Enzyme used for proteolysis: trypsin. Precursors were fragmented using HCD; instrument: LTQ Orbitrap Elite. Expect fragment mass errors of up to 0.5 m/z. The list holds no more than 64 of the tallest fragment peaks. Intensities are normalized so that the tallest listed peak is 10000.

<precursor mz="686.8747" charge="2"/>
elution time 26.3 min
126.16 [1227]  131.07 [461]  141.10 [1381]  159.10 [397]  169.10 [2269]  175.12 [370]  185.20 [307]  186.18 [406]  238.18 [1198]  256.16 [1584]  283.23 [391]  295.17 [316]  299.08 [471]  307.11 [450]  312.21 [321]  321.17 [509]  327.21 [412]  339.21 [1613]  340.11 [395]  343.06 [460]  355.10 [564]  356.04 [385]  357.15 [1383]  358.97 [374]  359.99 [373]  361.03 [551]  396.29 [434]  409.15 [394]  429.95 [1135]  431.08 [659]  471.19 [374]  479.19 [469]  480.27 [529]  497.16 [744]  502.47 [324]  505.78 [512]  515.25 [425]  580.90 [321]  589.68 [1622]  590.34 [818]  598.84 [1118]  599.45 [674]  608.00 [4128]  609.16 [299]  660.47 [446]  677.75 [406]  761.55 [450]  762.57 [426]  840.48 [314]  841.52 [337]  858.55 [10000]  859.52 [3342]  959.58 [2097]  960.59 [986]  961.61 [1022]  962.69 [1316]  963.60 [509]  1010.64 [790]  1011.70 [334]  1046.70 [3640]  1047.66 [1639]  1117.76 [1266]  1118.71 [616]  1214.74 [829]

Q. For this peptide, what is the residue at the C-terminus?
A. Residue: arginine (R).

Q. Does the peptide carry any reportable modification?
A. No, there is none to report.

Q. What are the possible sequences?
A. GTPASTPTASLLTR
Confidence: 99%

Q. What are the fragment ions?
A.
175.12	y1+
502.47	y4+
660.47	y6+
761.55	y7+
858.55	y8+
429.95	y8++
959.58	y9+
1046.70	y10+
1117.76	y11+
1214.74	y12+
608.00	y12++
159.10	b2+
256.16	b3+
327.21	b4+
515.25	b6+
840.48	y8-H2O+
841.52	y8-NH3+
598.84	y12-H2O++
141.10	b2-H2O+
238.18	b3-H2O+
396.29	b5-H2O+
131.07	a2+
859.52	y8+ isotope
960.59	y9+ isotope
1047.66	y10+ isotope
1118.71	y11+ isotope

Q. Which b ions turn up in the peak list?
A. b2, b3, b4 and b6.

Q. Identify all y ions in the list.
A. y1, y4, y6, y7, y8, y9, y10, y11 and y12.

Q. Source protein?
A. Glycine-rich domain-containing protein (Ccel_0827, B8I8H1, Ruminiclostridium cellulolyticum), residues 106 to 119.